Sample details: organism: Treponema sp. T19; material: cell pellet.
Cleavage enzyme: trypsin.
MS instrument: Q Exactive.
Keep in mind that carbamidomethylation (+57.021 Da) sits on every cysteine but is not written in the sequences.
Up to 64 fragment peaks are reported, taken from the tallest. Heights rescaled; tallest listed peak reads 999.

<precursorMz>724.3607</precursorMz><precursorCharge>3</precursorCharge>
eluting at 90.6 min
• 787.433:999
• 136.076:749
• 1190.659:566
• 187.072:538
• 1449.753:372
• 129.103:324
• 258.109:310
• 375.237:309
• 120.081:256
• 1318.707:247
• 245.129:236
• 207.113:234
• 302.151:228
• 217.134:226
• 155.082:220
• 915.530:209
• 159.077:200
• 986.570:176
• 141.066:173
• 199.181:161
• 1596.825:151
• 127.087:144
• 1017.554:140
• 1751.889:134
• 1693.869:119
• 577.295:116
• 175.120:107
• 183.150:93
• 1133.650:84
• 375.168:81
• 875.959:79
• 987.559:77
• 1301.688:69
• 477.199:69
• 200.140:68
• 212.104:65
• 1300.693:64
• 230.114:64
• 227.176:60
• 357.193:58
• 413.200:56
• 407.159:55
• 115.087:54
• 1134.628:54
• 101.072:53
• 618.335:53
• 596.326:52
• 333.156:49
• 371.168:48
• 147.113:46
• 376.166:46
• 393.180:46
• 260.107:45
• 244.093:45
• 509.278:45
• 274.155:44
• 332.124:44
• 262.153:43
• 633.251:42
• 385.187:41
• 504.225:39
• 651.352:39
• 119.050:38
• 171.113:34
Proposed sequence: ADAYGPFMQGFAKPLSDLSR
Reliability: near certain, 99%
PTMs: none | Molecular formula: C98H147N25O29S | Intensity explained: 72% | Cleavages seen: 16 of 19 | Order not shown by the fragments: A1-D2, P14-L15, S16-D17
Assignments:
101.072 → imm(Q)
120.081 → imm(F)
127.087 → GP-CO internal
136.076 → imm(Y)
155.082 → GP internal
159.077 → a2
175.120 → y1
187.072 → b2
200.140 → AK internal
230.114 → a3
245.129 → y2-NH3
258.109 → b3
260.107 → MQ internal
262.153 → y2
302.151 → GPF internal
333.156 → QGF internal
375.237 → y3
407.159 → DAYG internal
577.295 → y5
651.352 → y12-NH3²⁺
787.433 → y7
875.959 → y16²⁺
915.530 → y8
986.570 → y9
1133.650 → y10
1190.659 → y11
1300.693 → y12-H2O
1301.688 → y12-NH3
1318.707 → y12
1449.753 → y13
1596.825 → y14
1693.869 → y15